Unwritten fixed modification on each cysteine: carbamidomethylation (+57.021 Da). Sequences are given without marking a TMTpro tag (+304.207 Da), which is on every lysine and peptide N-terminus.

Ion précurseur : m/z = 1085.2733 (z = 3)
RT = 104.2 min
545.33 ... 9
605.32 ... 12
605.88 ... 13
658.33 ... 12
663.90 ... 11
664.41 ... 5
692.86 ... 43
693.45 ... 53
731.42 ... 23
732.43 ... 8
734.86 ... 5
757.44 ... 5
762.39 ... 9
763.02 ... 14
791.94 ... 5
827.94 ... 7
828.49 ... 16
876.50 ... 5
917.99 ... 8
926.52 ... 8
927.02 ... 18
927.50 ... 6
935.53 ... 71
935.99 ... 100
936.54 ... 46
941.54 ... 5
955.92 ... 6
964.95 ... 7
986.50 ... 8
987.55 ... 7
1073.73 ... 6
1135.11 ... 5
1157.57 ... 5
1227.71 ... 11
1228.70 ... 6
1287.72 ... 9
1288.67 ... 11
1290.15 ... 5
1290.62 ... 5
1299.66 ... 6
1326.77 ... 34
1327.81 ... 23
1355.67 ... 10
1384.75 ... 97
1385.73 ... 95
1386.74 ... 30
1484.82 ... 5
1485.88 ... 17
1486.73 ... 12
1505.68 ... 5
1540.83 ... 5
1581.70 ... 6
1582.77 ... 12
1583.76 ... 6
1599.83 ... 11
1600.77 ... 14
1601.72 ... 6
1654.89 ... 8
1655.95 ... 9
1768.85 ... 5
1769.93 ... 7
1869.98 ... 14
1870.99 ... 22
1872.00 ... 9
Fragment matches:
y14: 1384.75
y14 iso1: 1385.73
b17++: 935.53
y14++: 692.86
b11: 1326.77
b4: 731.42
b11 iso1: 1327.81
y19: 1870.99
y15: 1485.88
y8 or b5: 828.49
b17: 1869.98
y16-NH3: 1582.77
y6: 658.33
y15 iso1: 1486.73
b11++: 663.90
y16: 1599.83
b10: 1227.71
b15 iso1: 1655.95
y5: 545.33
y13: 1287.72
y19 iso1: 1872.00
y10: 986.50
b17-H2O++: 926.52
b15: 1654.89
b4 iso1: 732.43
y18: 1769.93
y20++: 964.95
b15++: 827.94
b10 iso1: 1228.70
y16-NH3 iso1: 1583.76
b16: 1768.85
b30++: 1540.83
b6: 941.54
y25++: 1157.57
y7: 757.44
b21++: 1135.11
b13: 1484.82
Candidate: LAELPLGGTAVGTGINTPPGFSAAVIAEVAR (high)
Formula: C140[13C]7H242N36[15N]2O44
Matched intensity: 61%
Species: Streptomyces formicae
Order not shown by the fragments: L1-L4, P5-L6, G7-A10, G14-I15, P19-F21, S22-A24, A27-A30

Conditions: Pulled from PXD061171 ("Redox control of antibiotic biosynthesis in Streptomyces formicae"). Source organism: Streptomyces formicae. Conditions of this sample: material: whole-cell biomass; medium: SFM agar; time: 5 days growth. Proteolysis: trypsin. Measured on Orbitrap Eclipse (CID). MS2 resolution: low (0.5 m/z tolerance).